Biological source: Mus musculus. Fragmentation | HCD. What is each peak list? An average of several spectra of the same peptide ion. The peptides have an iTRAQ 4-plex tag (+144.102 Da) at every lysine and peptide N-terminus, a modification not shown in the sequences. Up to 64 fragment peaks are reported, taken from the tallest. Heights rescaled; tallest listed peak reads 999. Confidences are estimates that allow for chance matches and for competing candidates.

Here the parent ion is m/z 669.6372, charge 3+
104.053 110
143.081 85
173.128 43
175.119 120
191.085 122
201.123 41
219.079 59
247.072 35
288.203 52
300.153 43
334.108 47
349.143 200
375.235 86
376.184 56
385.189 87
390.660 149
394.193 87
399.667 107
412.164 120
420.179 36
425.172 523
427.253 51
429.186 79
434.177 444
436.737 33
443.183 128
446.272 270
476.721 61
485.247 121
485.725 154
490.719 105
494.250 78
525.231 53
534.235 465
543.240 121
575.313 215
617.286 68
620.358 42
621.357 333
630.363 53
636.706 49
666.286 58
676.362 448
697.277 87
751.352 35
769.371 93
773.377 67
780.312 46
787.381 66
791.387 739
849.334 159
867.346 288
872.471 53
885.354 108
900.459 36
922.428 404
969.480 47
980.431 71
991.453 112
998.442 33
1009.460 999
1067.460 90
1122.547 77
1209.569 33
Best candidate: RGS(ph)GDTSISMDTEASIR
Probability correct: 0.99
Modifications: phosphorylation on S3 | Formula: C73[13C]3H132N24[15N]O34PS | Explained intensity: 75% | Bonds covered: 13 of 16 | Organism: Mus musculus
Ions assigned: imm M (104.05), internal SI-CO (173.13), y(1) (175.12), internal SM-CO (191.09), internal SI (201.12), internal SM (219.08), internal MD (247.07), y(2) (288.20), b(5)-H3PO4^2 (300.15), internal SMD (334.11), b(5)^2 (349.14), y(3) (375.24), b(6)-H2O^2 (390.66), b(7)-H3PO4^2 (394.19), b(6)^2 (399.67), b(3)-H3PO4 (427.25), b(7)-H2O^2 (434.18), b(7)^2 (443.18), y(4) (446.27), b(8)-H2O^2 (490.72), b(9)-H3PO4^2 (494.25), b(3) (525.23), b(9)-H2O^2 (534.24), b(9)^2 (543.24), y(5) (575.31), b(11)-H3PO4^2 (617.29), y(6) (676.36), b(5) (697.28), y(7)-H2O (773.38), b(6)-H2O (780.31), b(7)-H3PO4 (787.38), y(7) (791.39), b(7)-H2O (867.35), b(7) (885.35), b(8)-H3PO4 (900.46), y(8) (922.43), b(8)-H2O (980.43), y(9)-H2O (991.45), b(8) (998.44), y(9) (1009.46), b(9)-H2O (1067.46), y(10) (1122.55), y(11) (1209.57)